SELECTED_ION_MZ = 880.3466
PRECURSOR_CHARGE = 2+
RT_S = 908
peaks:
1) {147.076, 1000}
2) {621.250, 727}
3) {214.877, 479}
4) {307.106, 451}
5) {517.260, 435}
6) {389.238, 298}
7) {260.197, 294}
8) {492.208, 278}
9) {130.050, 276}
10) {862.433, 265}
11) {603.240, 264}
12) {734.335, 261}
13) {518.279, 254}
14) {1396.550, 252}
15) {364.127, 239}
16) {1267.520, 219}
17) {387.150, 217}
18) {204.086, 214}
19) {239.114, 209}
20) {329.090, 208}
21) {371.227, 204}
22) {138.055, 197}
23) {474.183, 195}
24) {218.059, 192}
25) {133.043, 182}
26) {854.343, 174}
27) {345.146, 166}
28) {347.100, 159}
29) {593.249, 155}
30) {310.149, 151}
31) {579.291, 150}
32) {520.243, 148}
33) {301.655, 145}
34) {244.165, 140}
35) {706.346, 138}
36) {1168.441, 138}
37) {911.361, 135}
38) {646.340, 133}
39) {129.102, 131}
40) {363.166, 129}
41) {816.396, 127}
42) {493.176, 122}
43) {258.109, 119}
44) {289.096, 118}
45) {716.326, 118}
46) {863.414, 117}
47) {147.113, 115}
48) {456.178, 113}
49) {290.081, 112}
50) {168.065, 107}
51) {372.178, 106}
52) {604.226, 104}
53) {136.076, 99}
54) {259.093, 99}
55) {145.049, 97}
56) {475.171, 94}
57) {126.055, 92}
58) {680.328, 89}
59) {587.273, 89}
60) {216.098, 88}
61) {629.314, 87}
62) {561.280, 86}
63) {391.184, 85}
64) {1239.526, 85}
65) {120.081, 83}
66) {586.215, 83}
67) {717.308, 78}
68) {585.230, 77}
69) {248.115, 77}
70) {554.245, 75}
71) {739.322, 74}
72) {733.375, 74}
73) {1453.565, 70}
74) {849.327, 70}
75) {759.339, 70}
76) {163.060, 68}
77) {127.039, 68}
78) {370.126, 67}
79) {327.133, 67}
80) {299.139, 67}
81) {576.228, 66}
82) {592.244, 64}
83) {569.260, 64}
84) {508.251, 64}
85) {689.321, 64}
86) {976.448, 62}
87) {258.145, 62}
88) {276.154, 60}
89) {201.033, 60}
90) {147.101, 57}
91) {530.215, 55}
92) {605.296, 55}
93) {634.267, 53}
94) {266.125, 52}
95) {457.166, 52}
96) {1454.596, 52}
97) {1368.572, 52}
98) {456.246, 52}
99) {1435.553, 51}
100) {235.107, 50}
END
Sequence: HTAPTAC[+57.0215]DGPC[+57.0215]VEGC[+57.0215]Q - 0.99
Modified residues: carbamidomethylation on C7, carbamidomethylation on C11 and carbamidomethylation on C15 | Calculated mass: 1758.6760 Da | Precursor mass error: +1.5 ppm | Explained intensity: 32% | Bonds covered: 12 of 15 | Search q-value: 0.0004 | Source protein: Mucin-2 (Fcgbpl1, E9PVG8) | Protein positions: 1552-1567 | Protein's organism: Mus musculus
Marked peaks:
| m/z | ion |
|---|---|
| 147.076 | y1 +Q |
| 307.106 | y2 +C[+57.0215] |
| 364.127 | y3 +G |
| 493.176 | y4 +E |
| 592.244 | y5 +V |
| 849.327 | y7 +PC[+57.0215] |
| 239.114 | b2 +HT |
| 310.149 | b3 +A |
| 508.251 | b5 +PT |
| 579.291 | b6 +A |
| 739.322 | b7 +C[+57.0215] |
| 854.343 | b8 +D |
| 911.361 | b9 +G |
| 1168.441 | b11 +PC[+57.0215] |
| 1267.520 | b12 +V |
| 634.267 | b12 2+ |
| 1396.550 | b13 +E |
| 1453.565 | b14 +G |
| 130.050 | y1-NH3 |
| 289.096 | y2-H2O |
| 290.081 | y2-NH3 |
| 347.100 | y3-NH3 |
| 561.280 | b6-H2O |
| 1435.553 | b14-H2O |
| 1239.526 | a12 |
| 1368.572 | a13 |
| 133.043 | C(cam) immonium |

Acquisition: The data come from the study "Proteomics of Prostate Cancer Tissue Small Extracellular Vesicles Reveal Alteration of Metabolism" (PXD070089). Origin (species): Mus musculus. Conditions of this sample: material: prostate tissue small extracellular vesicles; extract: ultracentrifugation with iodixanol density cushion. The digestion used trypsin. Acquisition details: instrument Q Exactive HF, fragmentation HCD.